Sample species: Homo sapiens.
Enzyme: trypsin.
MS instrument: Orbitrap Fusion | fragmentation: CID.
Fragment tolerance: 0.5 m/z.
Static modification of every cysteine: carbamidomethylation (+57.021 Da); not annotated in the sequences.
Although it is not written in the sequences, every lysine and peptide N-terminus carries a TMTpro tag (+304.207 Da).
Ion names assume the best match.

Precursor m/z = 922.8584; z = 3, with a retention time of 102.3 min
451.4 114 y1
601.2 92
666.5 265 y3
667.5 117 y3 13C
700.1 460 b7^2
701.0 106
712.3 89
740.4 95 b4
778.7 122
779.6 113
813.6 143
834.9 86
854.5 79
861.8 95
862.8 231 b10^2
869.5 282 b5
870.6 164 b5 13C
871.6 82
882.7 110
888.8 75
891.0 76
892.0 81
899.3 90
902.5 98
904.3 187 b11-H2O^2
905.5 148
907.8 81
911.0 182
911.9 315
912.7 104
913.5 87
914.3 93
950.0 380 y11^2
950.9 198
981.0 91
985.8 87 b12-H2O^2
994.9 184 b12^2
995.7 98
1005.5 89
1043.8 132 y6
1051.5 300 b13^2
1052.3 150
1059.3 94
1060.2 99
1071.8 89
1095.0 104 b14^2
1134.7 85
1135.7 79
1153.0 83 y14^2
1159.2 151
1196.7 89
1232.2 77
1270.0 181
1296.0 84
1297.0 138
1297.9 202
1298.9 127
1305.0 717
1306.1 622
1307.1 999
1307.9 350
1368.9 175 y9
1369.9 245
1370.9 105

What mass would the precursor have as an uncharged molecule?
Computed: 2765.553 Da. Method: (m/z − 1.00728) × 3.

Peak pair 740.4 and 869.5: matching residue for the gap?
The distance between the peaks is 129.1, which fits the residue mass of glutamate (E), 129.0.

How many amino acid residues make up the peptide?
The peptide is 16 residues long.

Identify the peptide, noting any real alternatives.
- ASYNEPKPEVTYISQK: confident

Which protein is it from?
Testis-expressed protein 2 (TEX2, Q8IWB9), residues 592 to 607.

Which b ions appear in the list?
b4, b5, b7, b10, b12, b13 and b14.